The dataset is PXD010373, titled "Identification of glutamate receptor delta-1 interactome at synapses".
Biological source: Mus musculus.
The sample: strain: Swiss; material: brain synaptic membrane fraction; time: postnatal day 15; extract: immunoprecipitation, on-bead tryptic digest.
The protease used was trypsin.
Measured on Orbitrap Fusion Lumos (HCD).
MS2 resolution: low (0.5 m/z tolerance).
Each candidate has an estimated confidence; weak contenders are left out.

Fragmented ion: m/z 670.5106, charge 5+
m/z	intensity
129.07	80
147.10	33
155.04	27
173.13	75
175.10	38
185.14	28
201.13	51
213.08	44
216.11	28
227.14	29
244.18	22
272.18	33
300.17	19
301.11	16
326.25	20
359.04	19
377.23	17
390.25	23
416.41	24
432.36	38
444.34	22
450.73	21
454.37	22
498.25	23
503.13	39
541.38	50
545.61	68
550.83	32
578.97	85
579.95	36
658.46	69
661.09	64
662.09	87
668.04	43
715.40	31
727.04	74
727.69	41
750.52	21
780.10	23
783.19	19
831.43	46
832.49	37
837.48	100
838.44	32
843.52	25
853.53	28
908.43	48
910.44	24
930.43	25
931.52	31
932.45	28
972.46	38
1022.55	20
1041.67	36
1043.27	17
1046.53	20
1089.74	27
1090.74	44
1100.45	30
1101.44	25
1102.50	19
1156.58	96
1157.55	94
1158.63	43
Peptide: AEGEREGEGGAGAPDSSSFSSKVPEVTESHTTR [0.90]
PTMs: none | Monoisotopic mass: 3347.5138 Da | Share of listed intensity explained: 30% | Backbone bonds with an ion: 10 of 32 | Protein: Microtubule-associated protein 1A (Map1a, Q9QYR6)
Fragment ions: 173.13: a_2, 175.10: y_1, 201.13: b_2, 272.18: b_5++, 377.23: y_3, 416.41: y_7++, 550.83: b_12++, 578.97: y_10++, 727.04: y_20+++ or b_16-H2O++, 750.52: y_21+++, 831.43: y_7, 930.43: y_8, 972.46: b_10, 1089.74: y_20++, 1100.45: b_12, 1101.44: b_12 iso1, 1156.58: y_10